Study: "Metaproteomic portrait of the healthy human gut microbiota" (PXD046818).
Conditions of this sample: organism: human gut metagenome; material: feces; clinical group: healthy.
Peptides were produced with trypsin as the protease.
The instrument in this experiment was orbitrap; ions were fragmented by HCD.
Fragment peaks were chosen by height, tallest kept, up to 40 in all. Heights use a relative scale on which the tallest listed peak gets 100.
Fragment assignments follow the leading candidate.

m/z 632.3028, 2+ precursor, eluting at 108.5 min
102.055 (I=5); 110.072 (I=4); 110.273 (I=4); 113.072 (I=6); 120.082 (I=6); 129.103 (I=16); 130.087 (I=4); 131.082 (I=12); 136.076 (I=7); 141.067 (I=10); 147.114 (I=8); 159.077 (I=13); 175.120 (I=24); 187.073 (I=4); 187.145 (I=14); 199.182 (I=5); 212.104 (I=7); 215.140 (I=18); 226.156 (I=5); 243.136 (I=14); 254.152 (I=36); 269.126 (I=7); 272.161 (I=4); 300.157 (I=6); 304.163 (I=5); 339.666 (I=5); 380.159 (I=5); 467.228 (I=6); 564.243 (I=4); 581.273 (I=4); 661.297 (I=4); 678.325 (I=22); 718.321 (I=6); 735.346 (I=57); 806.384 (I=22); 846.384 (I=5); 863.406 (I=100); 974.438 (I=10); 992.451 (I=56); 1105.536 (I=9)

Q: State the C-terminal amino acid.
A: Arginine, symbol R.

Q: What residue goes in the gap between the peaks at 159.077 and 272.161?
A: The gap comes to 113.084. The residue that fits is leucine or isoleucine (L/I), residue mass 113.084.

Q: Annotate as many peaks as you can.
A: y(8) at 863.41 | y(6) at 735.35 | y(9) at 992.45 | b(3)-H2O at 254.15 | y(1) at 175.12 | y(5) at 678.33 | y(7) at 806.38 | internal TL at 215.14 | internal LE at 243.14 | internal TL-CO at 187.15 | b(2) at 159.08 | a(2) at 131.08 | y(9)-H2O at 974.44 | b(2)-H2O at 141.07 | y(10) at 1105.54 | internal GPN at 269.13 | internal PN at 212.10 | immonium Y at 136.08 | y(6)-NH3 at 718.32 | y(3) at 467.23 | internal LEG at 300.16 | immonium E at 102.06 | y(8)-NH3 at 846.38 | y(2) at 304.16 | y(4) at 581.27 | y(5)-NH3 at 661.30 | b(3) at 272.16 | internal EG at 187.07 | y(4)-NH3 at 564.24

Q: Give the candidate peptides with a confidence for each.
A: GTLEGAGPNYER
Probability correct: 99%

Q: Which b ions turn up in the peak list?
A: b2 and b3.